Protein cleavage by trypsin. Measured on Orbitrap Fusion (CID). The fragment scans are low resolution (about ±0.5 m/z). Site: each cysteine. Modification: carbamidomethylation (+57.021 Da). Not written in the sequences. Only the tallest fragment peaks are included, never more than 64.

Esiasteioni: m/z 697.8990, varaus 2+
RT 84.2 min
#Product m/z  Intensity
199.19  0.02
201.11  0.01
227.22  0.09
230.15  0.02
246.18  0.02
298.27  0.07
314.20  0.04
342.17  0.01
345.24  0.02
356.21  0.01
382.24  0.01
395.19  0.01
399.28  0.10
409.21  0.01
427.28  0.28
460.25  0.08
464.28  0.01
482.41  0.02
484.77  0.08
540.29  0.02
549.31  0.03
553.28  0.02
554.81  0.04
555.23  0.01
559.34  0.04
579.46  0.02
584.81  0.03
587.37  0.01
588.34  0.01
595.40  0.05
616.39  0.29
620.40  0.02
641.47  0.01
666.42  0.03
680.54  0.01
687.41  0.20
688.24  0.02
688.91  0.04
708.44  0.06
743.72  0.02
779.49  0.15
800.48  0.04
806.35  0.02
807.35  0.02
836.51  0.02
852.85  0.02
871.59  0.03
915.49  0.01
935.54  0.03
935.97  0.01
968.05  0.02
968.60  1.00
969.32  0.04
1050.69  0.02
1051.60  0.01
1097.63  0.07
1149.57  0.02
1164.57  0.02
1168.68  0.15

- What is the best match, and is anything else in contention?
  LLAEPALAGVDVAR
Confidence in the match: confident
Competing matches: none close

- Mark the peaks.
  a2: 199.19
b2: 227.22
y2: 246.18
b3: 298.27
y3: 345.24
a4: 399.28
b4: 427.28
y4: 460.25
y10^2: 484.77
y11^2: 549.31
y5: 559.34
y12^2: 584.81
b6: 595.40
y6: 616.39
y7: 687.41
y7 iso1: 688.24
precursor-18^2: 688.91
b7: 708.44
b8: 779.49
y8: 800.48
b9: 836.51
y9: 871.59
b10: 935.54
y10: 968.60
y11: 1097.63
y12: 1168.68

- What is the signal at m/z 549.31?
  m/z 549.31 is due to y11^2, that is, the last 11 residues (EPALAGVDVAR), charge 2+.